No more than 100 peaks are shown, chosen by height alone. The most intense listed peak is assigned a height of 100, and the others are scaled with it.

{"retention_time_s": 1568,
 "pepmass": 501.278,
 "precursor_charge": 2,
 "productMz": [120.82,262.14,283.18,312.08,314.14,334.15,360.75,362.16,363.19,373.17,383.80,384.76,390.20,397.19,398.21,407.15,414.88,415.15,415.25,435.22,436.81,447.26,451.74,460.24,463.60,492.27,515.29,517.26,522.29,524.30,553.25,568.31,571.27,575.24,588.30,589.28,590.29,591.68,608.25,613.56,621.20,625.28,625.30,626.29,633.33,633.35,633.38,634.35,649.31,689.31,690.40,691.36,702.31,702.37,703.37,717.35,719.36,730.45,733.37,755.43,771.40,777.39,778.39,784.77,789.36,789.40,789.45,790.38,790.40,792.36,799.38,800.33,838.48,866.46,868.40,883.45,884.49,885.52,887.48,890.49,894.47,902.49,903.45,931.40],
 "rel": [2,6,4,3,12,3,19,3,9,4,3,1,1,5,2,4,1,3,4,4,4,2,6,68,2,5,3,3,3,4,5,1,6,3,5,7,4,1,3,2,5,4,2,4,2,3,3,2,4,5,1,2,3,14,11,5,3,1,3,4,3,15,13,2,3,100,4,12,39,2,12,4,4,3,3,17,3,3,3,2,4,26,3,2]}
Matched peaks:
363.19	y3+
460.24	y4+
589.28	y5+
702.37	y6+
789.40	y7+
902.49	y8+
451.74	y8++
571.27	y5-H2O+
524.30	b5-H2O+
492.27	p-H2O++
314.14	int. PTD
590.29	y5+ M+1
703.37	y6+ M+1
790.40	y7+ M+1
Sequence: VLSLEPTDK - 99%
Mods: none; Calculated mass: 1000.5441 Da; Share of listed intensity explained: 52%; Protein match: Tetratricopeptide repeat family protein (CCNA_01396, A0A0H3C996); Protein's organism: Caulobacter vibrioides

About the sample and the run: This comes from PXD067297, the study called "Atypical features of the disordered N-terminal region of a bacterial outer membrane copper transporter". The sample originates from Caulobacter vibrioides NA1000. Proteins were digested with trypsin. Tandem mass spectra were obtained on timsTOF Pro.